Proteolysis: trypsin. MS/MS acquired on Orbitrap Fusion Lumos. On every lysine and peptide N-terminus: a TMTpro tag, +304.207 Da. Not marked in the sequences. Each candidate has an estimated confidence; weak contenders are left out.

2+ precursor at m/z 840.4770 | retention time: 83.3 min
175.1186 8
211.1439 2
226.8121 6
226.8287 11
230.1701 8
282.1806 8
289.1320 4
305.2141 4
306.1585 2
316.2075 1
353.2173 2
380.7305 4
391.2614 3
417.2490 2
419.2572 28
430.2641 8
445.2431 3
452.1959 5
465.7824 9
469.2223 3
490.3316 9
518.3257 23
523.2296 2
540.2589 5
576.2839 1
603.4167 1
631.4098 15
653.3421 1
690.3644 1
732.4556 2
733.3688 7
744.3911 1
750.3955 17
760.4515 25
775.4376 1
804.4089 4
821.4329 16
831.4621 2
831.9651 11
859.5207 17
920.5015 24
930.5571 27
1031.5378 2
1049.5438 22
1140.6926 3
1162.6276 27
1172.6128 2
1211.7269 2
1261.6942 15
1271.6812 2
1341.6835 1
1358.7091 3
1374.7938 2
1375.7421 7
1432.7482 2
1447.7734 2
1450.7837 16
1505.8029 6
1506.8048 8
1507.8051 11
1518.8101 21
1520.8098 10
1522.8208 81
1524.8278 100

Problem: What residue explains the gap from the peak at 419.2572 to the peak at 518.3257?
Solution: The gap amounts to 99.0685; the matching residue is valine (V) at residue mass 99.0684.

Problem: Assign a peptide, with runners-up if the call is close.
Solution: NVIEVAPLAYMR
Est. probability: 0.99
Could also be: none in contention

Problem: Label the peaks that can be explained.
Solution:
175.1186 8 y1
211.1439 2 int PL
226.8121 6 unassigned
226.8287 11 unassigned
230.1701 8 unassigned
282.1806 8 int APL
289.1320 4 y2-NH3
305.2141 4 intact tag
306.1585 2 y2
316.2075 1 unassigned
353.2173 2 int APLA
380.7305 4 unassigned
391.2614 3 a1
417.2490 2 unassigned
419.2572 28 b1
430.2641 8 unassigned
445.2431 3 int PLAY
452.1959 5 y3-NH3
465.7824 9 unassigned
469.2223 3 y3
490.3316 9 a2
518.3257 23 b2
523.2296 2 y4-NH3
540.2589 5 y4
576.2839 1 int PLAYM
603.4167 1 a3
631.4098 15 b3
653.3421 1 y5
690.3644 1 unassigned
732.4556 2 a4
733.3688 7 y6-NH3
744.3911 1 unassigned
750.3955 17 y6
760.4515 25 b4
775.4376 1 unassigned
804.4089 4 y7-NH3
821.4329 16 y7
831.4621 2 unassigned
831.9651 11 p-NH3^2
859.5207 17 b5
920.5015 24 y8
930.5571 27 b6
1031.5378 2 y9-H2O
1049.5438 22 y9
1140.6926 3 b8
1162.6276 27 y10
1172.6128 2 unassigned
1211.7269 2 b9
1261.6942 15 y11
1271.6812 2 unassigned
1341.6835 1 unassigned
1358.7091 3 unassigned
1374.7938 2 b10
1375.7421 7 unassigned
1432.7482 2 unassigned
1447.7734 2 unassigned
1450.7837 16 unassigned
1505.8029 6 unassigned
1506.8048 8 unassigned
1507.8051 11 unassigned
1518.8101 21 unassigned
1520.8098 10 unassigned
1522.8208 81 unassigned
1524.8278 100 unassigned

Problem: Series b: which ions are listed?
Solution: b1, b2, b3, b4, b5, b6, b8, b9 and b10.

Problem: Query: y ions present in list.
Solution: y1, y2, y3, y4, y5, y6, y7, y8, y9, y10 and y11.